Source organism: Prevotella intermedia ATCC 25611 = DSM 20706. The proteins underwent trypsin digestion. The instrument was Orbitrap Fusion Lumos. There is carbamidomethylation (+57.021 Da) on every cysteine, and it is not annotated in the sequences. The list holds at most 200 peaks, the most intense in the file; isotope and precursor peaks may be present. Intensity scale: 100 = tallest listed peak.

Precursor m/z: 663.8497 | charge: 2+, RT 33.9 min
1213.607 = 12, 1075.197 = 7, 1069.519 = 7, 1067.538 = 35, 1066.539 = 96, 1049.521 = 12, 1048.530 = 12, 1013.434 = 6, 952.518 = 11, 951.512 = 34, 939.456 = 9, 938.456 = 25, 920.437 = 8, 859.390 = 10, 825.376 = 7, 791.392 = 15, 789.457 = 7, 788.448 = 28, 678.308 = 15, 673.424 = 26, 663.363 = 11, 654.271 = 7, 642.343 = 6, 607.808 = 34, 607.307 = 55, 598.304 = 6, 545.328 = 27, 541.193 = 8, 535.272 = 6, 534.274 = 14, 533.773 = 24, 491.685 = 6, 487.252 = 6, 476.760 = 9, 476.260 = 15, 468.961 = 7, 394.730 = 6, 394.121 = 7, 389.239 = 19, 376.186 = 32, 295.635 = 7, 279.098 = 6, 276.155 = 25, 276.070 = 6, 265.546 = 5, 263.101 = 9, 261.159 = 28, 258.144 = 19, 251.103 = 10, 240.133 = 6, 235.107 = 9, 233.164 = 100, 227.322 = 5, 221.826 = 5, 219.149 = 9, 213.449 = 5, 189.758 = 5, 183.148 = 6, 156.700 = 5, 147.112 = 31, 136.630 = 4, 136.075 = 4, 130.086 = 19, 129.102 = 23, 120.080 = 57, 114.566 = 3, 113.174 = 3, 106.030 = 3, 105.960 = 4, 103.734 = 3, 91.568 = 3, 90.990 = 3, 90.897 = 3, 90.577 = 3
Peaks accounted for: 233.16 a2, 1066.54 y9, 120.08 immonium F, 607.31 y10++, 1067.54 y9 iso1, 951.51 y8, 607.81 y10++ iso1, 376.19 b3, 147.11 y1, 261.16 b2, 788.45 y7, 545.33 y5, 673.42 y6, 276.16 y2, 938.46 b8, 533.77 y9++, 129.10 y1-H2O, 389.24 y3, 258.14 y2-H2O, 130.09 y1-NH3, 476.26 y8++, 534.27 y9++ iso1, 1048.53 y9-H2O, 1213.61 y10, 952.52 y8 iso1, 251.10 int DY-CO, 263.10 int FD, 235.11 int FD-CO, 939.46 b8 iso1, 476.76 y8++ iso1, 541.19 int FDYD, 654.27 b5, 394.12 int DYD, 789.46 y7 iso1, 598.30 y10-H2O++, 394.73 y7++, 279.10 int DY, 136.08 immonium Y
Candidate: LFDYDKGVIEK
Conf.: very strong
Elemental formula: C62H95N13O19 | Calculated mass: 1325.6867 Da | Error: -1.4 ppm | Explained intensity: 80% | Bond coverage: 9 of 10 | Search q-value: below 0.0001 | Observed mass: 1325.685 Da